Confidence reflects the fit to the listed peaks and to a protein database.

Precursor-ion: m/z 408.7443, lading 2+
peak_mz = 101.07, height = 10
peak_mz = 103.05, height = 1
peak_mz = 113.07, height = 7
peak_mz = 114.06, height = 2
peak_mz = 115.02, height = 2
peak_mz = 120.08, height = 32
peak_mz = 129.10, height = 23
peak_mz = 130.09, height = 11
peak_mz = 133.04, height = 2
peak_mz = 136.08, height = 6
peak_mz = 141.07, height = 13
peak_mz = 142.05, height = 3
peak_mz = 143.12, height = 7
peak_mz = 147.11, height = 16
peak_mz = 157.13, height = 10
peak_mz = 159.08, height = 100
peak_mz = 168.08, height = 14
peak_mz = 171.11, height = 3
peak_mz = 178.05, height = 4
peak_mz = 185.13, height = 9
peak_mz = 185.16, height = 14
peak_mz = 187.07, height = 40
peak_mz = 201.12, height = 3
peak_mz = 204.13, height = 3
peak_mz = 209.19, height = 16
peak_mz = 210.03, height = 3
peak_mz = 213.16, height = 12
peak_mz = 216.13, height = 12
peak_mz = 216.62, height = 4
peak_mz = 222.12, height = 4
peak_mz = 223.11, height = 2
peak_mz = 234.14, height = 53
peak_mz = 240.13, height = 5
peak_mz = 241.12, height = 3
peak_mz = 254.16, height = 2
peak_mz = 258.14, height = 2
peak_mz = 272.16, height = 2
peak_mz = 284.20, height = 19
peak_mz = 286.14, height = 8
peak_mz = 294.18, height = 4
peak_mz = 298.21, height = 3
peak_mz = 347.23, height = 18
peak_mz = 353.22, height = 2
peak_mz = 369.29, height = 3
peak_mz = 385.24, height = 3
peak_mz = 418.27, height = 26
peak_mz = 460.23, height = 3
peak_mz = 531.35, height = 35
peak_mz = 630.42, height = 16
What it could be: {"DAVLAISK": 0.99}
Chemical formula: C36H65N9O12; Monoisotopic mass: 815.4753 Da; Error: -1.5 ppm; Precursor neutral mass: 815.474 Da
Annotated peaks: 129.10 [y1-H2O]; 130.09 [y1-NH3]; 143.12 [int AV-CO]; 147.11 [y1]; 157.13 [int LA-CO]; 159.08 [a2]; 171.11 [int AV]; 185.13 [int LA]; 185.16 [int VL-CO]; 187.07 [b2]; 201.12 [y4-NH3 2+]; 213.16 [int VL]; 216.13 [y2-H2O]; 234.14 [y2]; 258.14 [a3]; 272.16 [int AIS]; 284.20 [int AVL]; 286.14 [b3]; 298.21 [int LAI]; 347.23 [y3]; 385.24 [int LAIS]; 418.27 [y4]; 531.35 [y5]; 630.42 [y6]

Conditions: Species sampled: Macrostomum lignano. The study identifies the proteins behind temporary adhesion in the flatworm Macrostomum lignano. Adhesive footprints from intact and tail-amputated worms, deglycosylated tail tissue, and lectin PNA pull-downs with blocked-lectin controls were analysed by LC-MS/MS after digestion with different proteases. Experimental condition: strain: DV1; material: adhesive footprints. Proteins were subjected to digestion with trypsin. Peptides were fragmented with HCD and the spectra were recorded on Q Exactive.